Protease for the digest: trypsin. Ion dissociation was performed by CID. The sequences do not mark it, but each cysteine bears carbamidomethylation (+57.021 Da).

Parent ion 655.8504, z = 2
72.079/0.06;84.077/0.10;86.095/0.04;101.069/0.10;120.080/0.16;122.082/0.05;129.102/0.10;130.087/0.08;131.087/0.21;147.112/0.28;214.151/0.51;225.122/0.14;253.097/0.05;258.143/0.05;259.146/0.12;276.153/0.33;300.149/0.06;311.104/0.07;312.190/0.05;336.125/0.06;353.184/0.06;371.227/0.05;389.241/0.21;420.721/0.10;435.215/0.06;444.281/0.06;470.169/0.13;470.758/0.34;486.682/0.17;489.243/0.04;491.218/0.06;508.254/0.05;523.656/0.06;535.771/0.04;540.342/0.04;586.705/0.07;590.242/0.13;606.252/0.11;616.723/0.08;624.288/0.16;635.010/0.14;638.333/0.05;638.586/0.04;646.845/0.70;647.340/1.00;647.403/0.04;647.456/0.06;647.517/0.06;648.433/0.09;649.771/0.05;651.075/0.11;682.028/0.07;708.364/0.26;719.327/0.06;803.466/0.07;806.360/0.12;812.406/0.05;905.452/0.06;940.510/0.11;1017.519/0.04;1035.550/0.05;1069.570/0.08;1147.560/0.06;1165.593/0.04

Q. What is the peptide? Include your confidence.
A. QLEHDISVIEK [firm, 99%]

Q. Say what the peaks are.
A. 147.112 y1, 276.153 y2, 389.241 y3, 803.466 y7, 940.510 y8, 470.758 y8(2+), 1069.570 y9, 508.254 b4, 1035.550 b9, 129.102 y1-18, 130.087 y1-17, 258.143 y2-18, 371.227 y3-18, 1165.593 y10-17, 225.122 b2-17, 353.184 b3-18, 491.218 b4-17, 606.252 b5-17, 719.327 b6-17, 806.360 b7-17, 905.452 b8-17, 1147.560 b10-17, 101.069 a1, 214.151 a2, 646.845 prec-18(2+), 647.340 prec-17(2+), 72.079 immonium V, 86.095 immonium L/I